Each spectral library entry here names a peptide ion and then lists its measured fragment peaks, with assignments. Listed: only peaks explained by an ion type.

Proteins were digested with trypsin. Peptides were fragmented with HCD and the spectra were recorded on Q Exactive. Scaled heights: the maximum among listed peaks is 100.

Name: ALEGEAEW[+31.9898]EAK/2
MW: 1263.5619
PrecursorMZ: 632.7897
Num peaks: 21
102.055 14 imm. E
129.102 27 y1-H2O
130.086 5 y1-NH3
147.113 18 y1
157.134 100 a2
169.061 6 internal EG-H2O
185.128 65 b2
187.071 6 internal EG
201.087 6 internal EA
201.124 7 y2-NH3
215.139 12 internal LE-CO
218.150 7 y2
243.132 11 internal LE
314.172 6 b3
347.195 5 y3
565.262 14 y4
694.304 18 y5
765.342 26 y6
894.382 10 y7
951.405 53 y8
1080.443 41 y9
Chance of being right: 90%

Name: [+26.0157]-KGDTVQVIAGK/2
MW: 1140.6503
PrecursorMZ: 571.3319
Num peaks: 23
84.045 19 imm. Q-NH3
84.081 65 imm. K-NH3
86.097 98 imm. L/I
101.072 15 imm. Q
129.102 100 y1-H2O
130.086 38 y1-NH3
147.113 89 y1
155.118 36 b1
186.122 18 y2-H2O
187.108 16 y2-NH3
204.134 71 y2
244.165 22 y5^2
258.144 61 y3-NH3
275.171 76 y3
327.167 12 b3
388.255 21 y4
562.823 98 prec-NH3^2
638.315 14 b6-NH3
655.340 20 b6
754.409 27 b7
867.487 16 b8
938.529 12 b9
987.552 16 y10
Chance of being right: 90%